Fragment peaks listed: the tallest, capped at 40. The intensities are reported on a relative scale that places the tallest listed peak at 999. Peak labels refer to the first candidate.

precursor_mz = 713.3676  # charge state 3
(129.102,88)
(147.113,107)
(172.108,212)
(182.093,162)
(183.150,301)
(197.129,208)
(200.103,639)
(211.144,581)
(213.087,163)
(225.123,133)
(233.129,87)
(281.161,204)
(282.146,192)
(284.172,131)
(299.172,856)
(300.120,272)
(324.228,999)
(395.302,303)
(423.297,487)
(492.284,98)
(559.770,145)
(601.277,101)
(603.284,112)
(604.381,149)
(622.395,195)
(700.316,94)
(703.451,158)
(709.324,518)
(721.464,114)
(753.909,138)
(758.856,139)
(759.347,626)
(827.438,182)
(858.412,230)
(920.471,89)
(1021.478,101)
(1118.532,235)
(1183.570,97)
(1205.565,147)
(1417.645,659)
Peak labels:
- y1 +K, 147.113
- y2 +H, 284.172
- y5 +GME, 601.277
- y7 +GT, 759.347
- y8 +V, 858.412
- y9 +Y, 1021.478
- y10 +P, 1118.532
- y10++, 559.770
- y11 +S, 1205.565
- y11++, 603.284
- y13 +PD, 1417.645
- y13++, 709.324
- y14++ +V, 758.856
- y17++ +PLL, 920.471
- b2 +QA, 200.103
- b3 +V, 299.172
- b6 +PLL, 622.395
- b7 +V, 721.464
- y1-H2O, 129.102
- y13-H2O++, 700.316
- b2-H2O, 182.093
- b3-H2O, 281.161
- b3-NH3, 282.146
- b5-NH3, 492.284
- b6-H2O, 604.381
- b7-H2O, 703.451
- a2, 172.108
- internal PL-CO, 183.150
- internal VP, 197.129
- internal PL, 211.144
- internal PD, 213.087
- internal PDS, 300.120
- internal PLL, 324.228
- internal VPLL, 423.297
Proposed peptide: QAVPLLVPDSPYVGTGMEHK, 99%
Mods: none | Cleavages seen: 12 of 19 | Source protein: DNA-directed RNA polymerase subunit beta (rpoB, A0ABT6T956) | Location: 646-665

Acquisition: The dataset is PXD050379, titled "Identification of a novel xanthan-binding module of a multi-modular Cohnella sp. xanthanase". Origin (species): Cohnella sp. Sample conditions: strain: 56 VKM B-36720; genome: JAZDQE000000000; material: culture supernatant (secretome); extract: in-gel tryptic digest. enzyme=trypsin. The fragmentation method was HCD, and the measurements were made on Q Exactive HF.